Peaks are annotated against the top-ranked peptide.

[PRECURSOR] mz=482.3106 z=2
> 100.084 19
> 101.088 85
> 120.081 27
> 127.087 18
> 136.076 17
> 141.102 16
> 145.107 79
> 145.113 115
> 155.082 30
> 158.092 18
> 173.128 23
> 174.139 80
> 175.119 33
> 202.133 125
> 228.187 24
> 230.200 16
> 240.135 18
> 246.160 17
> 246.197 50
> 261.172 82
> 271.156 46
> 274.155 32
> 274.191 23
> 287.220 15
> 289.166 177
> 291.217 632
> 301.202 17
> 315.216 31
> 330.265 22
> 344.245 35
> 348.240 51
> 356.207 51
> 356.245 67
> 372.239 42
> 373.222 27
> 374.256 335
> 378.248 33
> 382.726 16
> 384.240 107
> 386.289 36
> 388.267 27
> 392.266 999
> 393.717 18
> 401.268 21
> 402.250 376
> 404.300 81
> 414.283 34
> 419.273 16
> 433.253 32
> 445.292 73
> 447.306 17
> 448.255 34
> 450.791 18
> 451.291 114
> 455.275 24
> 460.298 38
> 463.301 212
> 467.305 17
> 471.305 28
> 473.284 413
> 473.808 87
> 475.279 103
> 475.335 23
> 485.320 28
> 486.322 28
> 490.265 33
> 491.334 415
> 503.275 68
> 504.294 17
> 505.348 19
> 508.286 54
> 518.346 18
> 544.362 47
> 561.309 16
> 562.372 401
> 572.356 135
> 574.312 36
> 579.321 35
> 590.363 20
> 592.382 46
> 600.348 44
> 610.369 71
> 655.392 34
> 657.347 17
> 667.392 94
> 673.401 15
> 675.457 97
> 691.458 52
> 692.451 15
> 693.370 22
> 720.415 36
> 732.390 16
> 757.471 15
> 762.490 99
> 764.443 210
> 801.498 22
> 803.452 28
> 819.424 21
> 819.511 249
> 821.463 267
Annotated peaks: {"291.217": "y1", "378.248": "y2", "491.334": "y3", "562.372": "y4", "675.457": "y5", "762.490": "y6", "202.133": "b1", "289.166": "b2", "402.250": "b3", "473.284": "b4", "673.401": "b6", "274.191": "y1-NH3", "544.362": "y4-H2O", "271.156": "b2-H2O", "384.240": "b3-H2O", "455.275": "b4-H2O", "655.392": "b6-H2O", "174.139": "a1", "261.172": "a2", "374.256": "a3", "445.292": "a4"}
Top candidate: (itraq4)-GSLAISK(itraq4) (99%)
Molecular formula: C37[13C]6H78N10[15N]2O12
Intensity explained: 44%
Source protein: Isoform 2 of Tetratricopeptide repeat protein 16 (TTC16, Q8NEE8-2)
Location: 210-216
Precursor neutral mass: 962.607 Da
Residues whose order the peaks leave open: none

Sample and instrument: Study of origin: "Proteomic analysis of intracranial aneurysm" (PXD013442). Sample source (organism): Homo sapiens. Sample conditions: material: brain vessel tissue; groups in itraq mix: control and three intracranial aneurysm subgroups (pooled). Digestion protease: trypsin. MS instrument: LTQ Orbitrap | fragmentation: HCD.